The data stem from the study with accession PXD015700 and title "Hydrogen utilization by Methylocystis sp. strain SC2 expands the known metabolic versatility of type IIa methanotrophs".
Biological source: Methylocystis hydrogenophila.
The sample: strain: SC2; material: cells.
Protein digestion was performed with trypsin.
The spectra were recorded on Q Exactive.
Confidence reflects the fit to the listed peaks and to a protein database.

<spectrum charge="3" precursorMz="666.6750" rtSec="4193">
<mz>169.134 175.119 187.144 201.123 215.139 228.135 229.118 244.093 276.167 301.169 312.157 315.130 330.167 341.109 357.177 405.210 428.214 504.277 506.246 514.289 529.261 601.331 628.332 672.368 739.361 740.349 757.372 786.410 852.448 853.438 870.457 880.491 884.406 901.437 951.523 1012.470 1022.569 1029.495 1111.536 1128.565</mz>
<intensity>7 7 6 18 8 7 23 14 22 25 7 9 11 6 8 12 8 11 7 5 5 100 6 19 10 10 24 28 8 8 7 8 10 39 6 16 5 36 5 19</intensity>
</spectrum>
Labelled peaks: 175.119 [y1+] | 187.144 [internal-TL-CO] | 201.123 [a2+] | 215.139 [internal-TL] | 228.135 [internal-VQ] | 229.118 [b2+] | 244.093 [internal-NE] | 276.167 [y2+] | 301.169 [y5++] | 312.157 [b3-H2O+] | 315.130 [internal-ANE] | 330.167 [b3+] | 357.177 [internal-NEI] | 405.210 [y3+] | 428.214 [internal-LANE] | 504.277 [y4+] | 506.246 [y9-H2O++] | 514.289 [b5+] | 601.331 [y5+] | 628.332 [b6+] | 672.368 [y6+] | 739.361 [b7-H2O+] | 740.349 [b7-NH3+] | 757.372 [b7+] | 786.410 [y7+] | 852.448 [b8-H2O+] | 853.438 [b8-NH3+] | 870.457 [b8+] | 884.406 [y8-NH3+] | 901.437 [y8+] | 951.523 [b9-H2O+] | 1012.470 [y9-NH3+] | 1029.495 [y9+] | 1111.536 [y10-NH3+] | 1128.565 [y10+]
Sequence: VETLANEIVQDNAPVETR - 0.99
Mods: none
Chemical formula: C84H140N24O32
Error: -1.7 ppm
Intensity explained: 95%
Protein match: Alanine--tRNA ligase (alaS, A0A3G8M7W0)
Order not shown by the fragments: V1-E2, L4-A5